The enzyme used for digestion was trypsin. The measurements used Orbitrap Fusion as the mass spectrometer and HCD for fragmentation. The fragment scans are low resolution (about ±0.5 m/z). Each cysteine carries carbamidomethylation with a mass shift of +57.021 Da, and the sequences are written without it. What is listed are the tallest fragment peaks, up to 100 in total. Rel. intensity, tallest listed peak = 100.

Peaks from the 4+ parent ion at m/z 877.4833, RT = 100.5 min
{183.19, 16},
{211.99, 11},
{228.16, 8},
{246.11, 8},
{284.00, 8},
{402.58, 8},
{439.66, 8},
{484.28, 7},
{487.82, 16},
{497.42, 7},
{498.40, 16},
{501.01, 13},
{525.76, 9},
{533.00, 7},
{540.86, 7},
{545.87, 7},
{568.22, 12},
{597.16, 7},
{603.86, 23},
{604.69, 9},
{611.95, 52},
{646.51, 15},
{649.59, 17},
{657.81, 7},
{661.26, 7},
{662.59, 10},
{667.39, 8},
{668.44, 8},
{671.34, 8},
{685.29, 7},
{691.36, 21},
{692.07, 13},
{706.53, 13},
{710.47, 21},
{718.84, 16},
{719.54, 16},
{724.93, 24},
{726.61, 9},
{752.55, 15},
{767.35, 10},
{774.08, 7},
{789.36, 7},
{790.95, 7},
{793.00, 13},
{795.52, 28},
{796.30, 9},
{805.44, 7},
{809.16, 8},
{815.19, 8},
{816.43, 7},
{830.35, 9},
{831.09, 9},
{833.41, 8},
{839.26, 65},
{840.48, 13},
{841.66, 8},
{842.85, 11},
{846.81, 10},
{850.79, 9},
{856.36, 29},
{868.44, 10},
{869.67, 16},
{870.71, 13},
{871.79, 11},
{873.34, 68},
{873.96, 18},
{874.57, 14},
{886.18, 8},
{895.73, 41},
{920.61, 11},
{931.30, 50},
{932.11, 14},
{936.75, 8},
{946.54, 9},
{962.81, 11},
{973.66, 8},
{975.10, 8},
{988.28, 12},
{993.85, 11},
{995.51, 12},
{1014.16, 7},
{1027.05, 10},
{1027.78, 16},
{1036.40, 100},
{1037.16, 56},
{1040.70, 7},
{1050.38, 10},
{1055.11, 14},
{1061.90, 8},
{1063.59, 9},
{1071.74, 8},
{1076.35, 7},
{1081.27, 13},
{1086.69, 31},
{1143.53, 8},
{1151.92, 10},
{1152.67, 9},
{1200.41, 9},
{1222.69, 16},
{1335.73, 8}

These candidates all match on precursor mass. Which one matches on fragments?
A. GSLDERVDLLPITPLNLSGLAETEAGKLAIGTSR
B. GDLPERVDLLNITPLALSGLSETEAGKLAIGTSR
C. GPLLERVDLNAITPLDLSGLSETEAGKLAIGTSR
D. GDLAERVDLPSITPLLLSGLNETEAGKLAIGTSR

B, that is, GDLPERVDLLNITPLALSGLSETEAGKLAIGTSR. Matching the b and y ions to the spectrum gives 9 for A, 25 for B, 16 for C and 10 for D.

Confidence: 99%
Peak identities:
y10+	973.66
y16++	795.52
y17++	839.26
y18++	895.73
y19++	931.30
y21++	1036.40
y22++	1086.69
y22+++	724.93
y24++	1200.41
b9+	995.51
b9++	498.40
b11+	1222.69
b11++	611.95
b12+	1335.73
b19++	988.28
a5+	484.28
y23++ or b22-H2O++	1143.53
precursor-H2O++++	873.34